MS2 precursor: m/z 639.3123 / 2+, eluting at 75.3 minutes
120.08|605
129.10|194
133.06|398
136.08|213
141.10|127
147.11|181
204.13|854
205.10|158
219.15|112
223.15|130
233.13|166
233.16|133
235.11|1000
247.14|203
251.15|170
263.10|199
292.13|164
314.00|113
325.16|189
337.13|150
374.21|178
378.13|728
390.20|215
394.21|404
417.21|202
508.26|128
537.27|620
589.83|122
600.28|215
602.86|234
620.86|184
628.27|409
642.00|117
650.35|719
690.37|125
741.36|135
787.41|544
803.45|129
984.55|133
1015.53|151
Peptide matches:
- DFDLHLFGEGK | 99%
Modified residues: none; Theoretical neutral mass: 1276.6088 Da; Error: +1.0 ppm; Cleavages seen: 8 of 10; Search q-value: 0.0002; Protein: 1,4-alpha-glucan branching enzyme GlgB (glgB, A0A2K8U232); Position in protein: 108-118; Taxon: Candidatus Thiodictyon; Stretches of unproven order: D1-F2, G8-E9
Assignments:
imm(F): 120.08
y1-H2O: 129.10
y1: 147.11
y2: 204.13
FG internal: 205.10
LH-CO internal: 223.15
a2: 235.11
LH internal: 251.15
b2: 263.10
b3: 378.13
y4: 390.20
y7²⁺: 394.21
y9²⁺: 508.26
y5: 537.27
a5: 600.28
b5: 628.27
y6: 650.35
b6: 741.36
y7: 787.41
y9: 1015.53

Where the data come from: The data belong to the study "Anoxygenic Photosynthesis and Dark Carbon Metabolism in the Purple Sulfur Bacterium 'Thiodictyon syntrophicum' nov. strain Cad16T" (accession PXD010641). organism=Candidatus Thiodictyon syntrophicum str. Cad16. Purple sulfur bacterium str. Cad16T cultures were incubated in dialysis bags in the Lake Cadagno chemocline for three months. Samples were taken during day (light) and night (dark) to compare the proteome by label-free quantitative proteomics. Experimental condition: strain: Cad16T; genome: GCA_002813775.1; material: cells from in situ dialysis bag culture; medium: autotrophic Pfennig's medium II; setting: Lake Cadagno chemocline, in situ. The sample was digested using trypsin. Fragmentation by HCD; spectra measured on Q Exactive.